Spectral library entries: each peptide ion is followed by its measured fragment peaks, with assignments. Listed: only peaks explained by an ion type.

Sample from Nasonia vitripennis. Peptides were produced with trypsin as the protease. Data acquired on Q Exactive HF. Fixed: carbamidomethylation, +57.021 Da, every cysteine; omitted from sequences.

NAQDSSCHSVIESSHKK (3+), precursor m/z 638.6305
147.11  19 y1+
158.09  100 a2+
186.09  54 b2+
200.10  13 AQ internal
275.21  15 y2+
314.15  16 b3+
586.32  21 y5+
715.37  37 y6+
743.36  62 y13++
791.86  16 y14-H2O++
792.35  16 y14-NH3++
800.87  99 y14++
828.46  57 y7+
856.38  94 y15-NH3++
864.89  18 y15++
865.40  21 y15++ iso1
1014.56  33 y9+
P(correct): 99%

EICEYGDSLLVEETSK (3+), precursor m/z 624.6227
129.10  42 y1-H2O+
130.09  22 y1-NH3+
133.04  8 imm C(cam)
136.08  100 imm Y
147.11  24 y1+
215.14  20 a2+
234.14  13 y2+
335.19  18 y3+
385.15  12 b3-H2O+
446.22  6 y4-H2O+
464.23  19 y4+
514.19  15 b4-H2O+
575.26  7 y5-H2O+
593.28  54 y5+
692.35  89 y6+
805.43  58 y7+
936.34  8 b8-H2O+
954.34  15 b8+
P(correct): 99%